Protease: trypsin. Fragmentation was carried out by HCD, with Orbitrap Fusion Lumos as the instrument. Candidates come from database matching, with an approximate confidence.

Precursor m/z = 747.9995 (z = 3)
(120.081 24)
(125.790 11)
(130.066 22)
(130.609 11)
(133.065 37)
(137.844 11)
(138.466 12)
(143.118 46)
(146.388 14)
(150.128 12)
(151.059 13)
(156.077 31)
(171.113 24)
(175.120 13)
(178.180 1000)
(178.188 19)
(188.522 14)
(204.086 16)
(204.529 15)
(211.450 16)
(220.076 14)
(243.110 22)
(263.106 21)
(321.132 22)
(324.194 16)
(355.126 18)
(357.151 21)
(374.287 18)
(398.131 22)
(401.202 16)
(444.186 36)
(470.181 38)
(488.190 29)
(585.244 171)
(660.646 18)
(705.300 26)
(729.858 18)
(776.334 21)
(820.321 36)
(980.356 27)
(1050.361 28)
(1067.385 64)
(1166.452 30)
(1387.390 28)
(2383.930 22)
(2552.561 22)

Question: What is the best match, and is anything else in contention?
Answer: GILGYTEDQVVSC[Carbamidomethyl]DFNSNSH
Confidence: confident, 99%

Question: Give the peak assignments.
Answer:
156.077,y1
243.110,y2
357.151,y3
444.186,y4
705.300,y6
820.321,y7
980.356,y8
1067.385,y9
1166.452,y10
171.113,b2
1050.361,y9-NH3
143.118,a2
120.081,F immonium

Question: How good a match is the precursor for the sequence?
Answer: The calculated m/z equals 747.9954; accordingly, the error equals +5.5 ppm.

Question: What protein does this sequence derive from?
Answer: Glyceraldehyde-3-phosphate dehydrogenase (Gapdh, P16858, Mus musculus), residues 270 to 289 (other genes whose proteins hold it: 4).

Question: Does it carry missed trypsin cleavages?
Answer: No missed sites.

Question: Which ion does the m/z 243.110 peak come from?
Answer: m/z 243.110, ion y2, the last 2 residues (SH), charge 1+.